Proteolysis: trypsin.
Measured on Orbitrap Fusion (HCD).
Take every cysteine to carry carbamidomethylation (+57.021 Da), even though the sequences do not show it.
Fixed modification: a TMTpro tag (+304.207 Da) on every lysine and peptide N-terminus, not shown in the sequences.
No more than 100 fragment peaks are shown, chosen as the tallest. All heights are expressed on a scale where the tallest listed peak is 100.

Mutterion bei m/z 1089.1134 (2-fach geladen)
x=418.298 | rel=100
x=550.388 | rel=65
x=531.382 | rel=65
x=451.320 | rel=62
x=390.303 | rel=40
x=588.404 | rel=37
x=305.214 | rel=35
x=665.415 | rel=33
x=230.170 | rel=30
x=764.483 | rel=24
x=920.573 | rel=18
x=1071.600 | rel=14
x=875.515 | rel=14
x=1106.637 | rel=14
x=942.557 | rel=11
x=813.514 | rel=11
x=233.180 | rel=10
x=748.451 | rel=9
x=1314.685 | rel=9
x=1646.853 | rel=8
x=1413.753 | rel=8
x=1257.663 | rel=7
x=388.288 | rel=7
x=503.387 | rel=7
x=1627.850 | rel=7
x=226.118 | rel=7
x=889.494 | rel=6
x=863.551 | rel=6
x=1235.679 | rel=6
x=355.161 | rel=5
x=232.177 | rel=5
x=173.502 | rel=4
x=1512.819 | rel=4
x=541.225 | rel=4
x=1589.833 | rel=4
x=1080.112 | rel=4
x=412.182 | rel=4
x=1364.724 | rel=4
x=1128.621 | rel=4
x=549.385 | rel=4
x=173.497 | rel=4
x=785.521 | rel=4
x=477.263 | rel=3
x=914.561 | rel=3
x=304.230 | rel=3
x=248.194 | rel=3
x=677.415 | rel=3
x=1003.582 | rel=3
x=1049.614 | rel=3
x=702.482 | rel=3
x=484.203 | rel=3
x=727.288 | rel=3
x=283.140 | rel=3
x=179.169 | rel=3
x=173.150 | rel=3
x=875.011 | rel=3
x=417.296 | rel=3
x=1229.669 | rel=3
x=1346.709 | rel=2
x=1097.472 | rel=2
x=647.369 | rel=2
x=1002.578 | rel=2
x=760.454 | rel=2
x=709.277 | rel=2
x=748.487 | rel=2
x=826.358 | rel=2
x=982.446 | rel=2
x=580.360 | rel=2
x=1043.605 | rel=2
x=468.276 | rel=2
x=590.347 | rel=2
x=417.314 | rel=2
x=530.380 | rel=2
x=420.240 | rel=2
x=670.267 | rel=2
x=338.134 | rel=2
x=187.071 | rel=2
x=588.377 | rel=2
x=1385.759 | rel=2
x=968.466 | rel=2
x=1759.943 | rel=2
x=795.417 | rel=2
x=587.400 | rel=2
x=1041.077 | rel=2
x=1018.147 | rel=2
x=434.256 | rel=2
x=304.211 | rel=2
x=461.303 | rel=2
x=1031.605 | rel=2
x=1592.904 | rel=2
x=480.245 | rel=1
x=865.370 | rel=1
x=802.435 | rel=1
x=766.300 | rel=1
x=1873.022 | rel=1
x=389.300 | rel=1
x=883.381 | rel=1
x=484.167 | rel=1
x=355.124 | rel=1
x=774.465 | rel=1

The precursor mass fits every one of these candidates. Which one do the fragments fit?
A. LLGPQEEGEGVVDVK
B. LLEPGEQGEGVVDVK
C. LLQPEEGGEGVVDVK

A (LLGPQEEGEGVVDVK). Ion types: b and y; matched: 26 for A, 19 for B and 19 for C.

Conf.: 99%
Identified fragments:
| m/z | ion |
|---|---|
| 187.071 | int EG |
| 226.118 | int PQ |
| 283.140 | int GPQ |
| 305.214 | whole tag |
| 355.161 | int PQE |
| 390.303 | a1 |
| 412.182 | int GPQE |
| 418.298 | b1 |
| 451.320 | y1 |
| 484.203 | int PQEE |
| 503.387 | a2 |
| 531.382 | b2 |
| 541.225 | int PQEEG |
| 550.388 | y2 |
| 588.404 | b3 |
| 665.415 | y3 |
| 670.267 | int PQEEGE |
| 764.483 | y4 |
| 785.521 | a5 |
| 795.417 | y12++ |
| 813.514 | b5 |
| 863.551 | y5 |
| 914.561 | a6 |
| 920.573 | y6 |
| 942.557 | b6 |
| 1031.605 | y7-H2O |
| 1043.605 | a7 |
| 1049.614 | y7 |
| 1071.600 | b7 |
| 1080.112 | prec-H2O++ |
| 1106.637 | y8 |
| 1128.621 | b8 |
| 1229.669 | a9 |
| 1235.679 | y9 |
| 1257.663 | b9 |
| 1314.685 | b10 |
| 1346.709 | y10-H2O |
| 1364.724 | y10 |
| 1385.759 | a11 |
| 1413.753 | b11 |
| 1512.819 | b12 |
| 1589.833 | y12 |
| 1627.850 | b13 |
| 1646.853 | y13 |
| 1759.943 | y14 |